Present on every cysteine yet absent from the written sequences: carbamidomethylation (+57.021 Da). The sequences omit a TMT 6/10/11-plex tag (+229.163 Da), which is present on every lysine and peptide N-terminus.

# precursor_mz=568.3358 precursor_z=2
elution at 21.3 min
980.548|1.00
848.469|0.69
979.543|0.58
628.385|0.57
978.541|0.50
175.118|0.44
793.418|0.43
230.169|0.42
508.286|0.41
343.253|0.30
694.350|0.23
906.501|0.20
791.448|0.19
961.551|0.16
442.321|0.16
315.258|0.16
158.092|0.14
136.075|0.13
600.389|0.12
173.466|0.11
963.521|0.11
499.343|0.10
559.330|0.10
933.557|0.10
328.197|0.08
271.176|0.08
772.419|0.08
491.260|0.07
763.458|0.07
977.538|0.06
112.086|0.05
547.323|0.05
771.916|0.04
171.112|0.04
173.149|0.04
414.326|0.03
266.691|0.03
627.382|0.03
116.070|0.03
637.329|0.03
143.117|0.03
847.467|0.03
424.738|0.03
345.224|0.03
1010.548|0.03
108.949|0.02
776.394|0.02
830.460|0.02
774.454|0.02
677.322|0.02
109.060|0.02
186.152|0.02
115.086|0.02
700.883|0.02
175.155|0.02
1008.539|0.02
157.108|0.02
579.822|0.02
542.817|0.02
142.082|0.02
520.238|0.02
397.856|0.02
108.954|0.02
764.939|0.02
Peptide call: LVGEYGLR
Match probability: 99%
Chemical formula: C49[13C]4H87N12[15N]O14
Calculated monoisotopic mass: 1134.6600 Da
Precursor mass error: -2.6 ppm
Intensity explained: 63%
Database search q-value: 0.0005
From protein: 40S ribosomal protein s9-like protein (CTHT_0011770, G0S0Z4)
Position in protein: 28-35
Observed mass: 1134.657 Da
Order not shown by the fragments: none
Explained peaks:
mz,ion
112.086,imm(R-NH3)
136.075,imm(Y)
143.117,internal GL-CO
157.108,y1-H2O
158.092,y1-NH3
171.112,internal GL
175.118,y1
230.169,intact tag
271.176,y2-NH3
315.258,a1
328.197,y3-NH3
343.253,b1
345.224,y3
414.326,a2
442.321,b2
491.260,y4-NH3
499.343,b3
508.286,y4
559.330,precursor-H2O++
600.389,a4
628.385,b4
637.329,y5
677.322,y6-NH3
694.350,y6
763.458,a5
776.394,y7-NH3
791.448,b5
793.418,y7
830.460,b6-H2O
848.469,b6
933.557,a7
961.551,b7

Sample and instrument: Origin (species): Thermochaetoides thermophila. Experimental condition: strain: CGMCC 3.17990; material: mycelium; medium: CCM medium; time: 3 days growth; temperature: 30, 50 and 55 °C mixed in one TMT set; fraction: 11. Digestion enzyme: trypsin. Instrument used: Q Exactive Plus. Fragmentation used: HCD.